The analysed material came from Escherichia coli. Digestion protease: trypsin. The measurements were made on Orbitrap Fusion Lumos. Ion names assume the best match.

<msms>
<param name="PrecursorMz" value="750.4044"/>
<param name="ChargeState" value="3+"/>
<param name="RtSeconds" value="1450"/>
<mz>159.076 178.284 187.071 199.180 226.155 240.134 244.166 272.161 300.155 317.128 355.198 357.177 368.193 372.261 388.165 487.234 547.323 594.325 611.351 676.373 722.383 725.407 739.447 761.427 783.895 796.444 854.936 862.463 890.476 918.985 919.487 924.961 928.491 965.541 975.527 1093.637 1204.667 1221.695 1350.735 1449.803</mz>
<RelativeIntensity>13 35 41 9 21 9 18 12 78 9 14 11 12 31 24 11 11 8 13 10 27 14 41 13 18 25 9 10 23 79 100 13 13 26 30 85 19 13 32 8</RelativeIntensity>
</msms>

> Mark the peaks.
y3 +PKK 372.261 | y7 739.447 | y10 +PEK 1093.637 | y10²⁺ 547.323 | y11 +Q 1221.695 | y11²⁺ 611.351 | y12 +E 1350.735 | y13 +V 1449.803 | y13²⁺ 725.407 | y15²⁺ +AA 796.444 | y17²⁺ +GM 890.476 | y18²⁺ +G 918.985 | y19²⁺ +L 975.527 | b2 +GE 187.071 | b3 +I 300.155 | y11-NH3 1204.667 | a2 159.076 | a3 272.161 | int(KP) 226.155 | int(PAA) 240.134 | int(GGMA) 317.128 | int(PEK) 355.198 | int(VEQ) 357.177 | int(PAAQ) 368.193 | int(PEKPAA) 594.325 | y18²⁺ iso1 919.487

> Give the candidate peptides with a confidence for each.
#1 GEILGGMAAVEQPEKPAAQPKK | fairly confident, 95%

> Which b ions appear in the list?
b2 and b3.

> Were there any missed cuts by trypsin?
It contains 1, located after K21.

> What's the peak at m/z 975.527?
The peak at m/z 975.527 is assigned to y19²⁺, which represents the last 19 residues (LGGMAAVEQPEKPAAQPKK), charge 2+.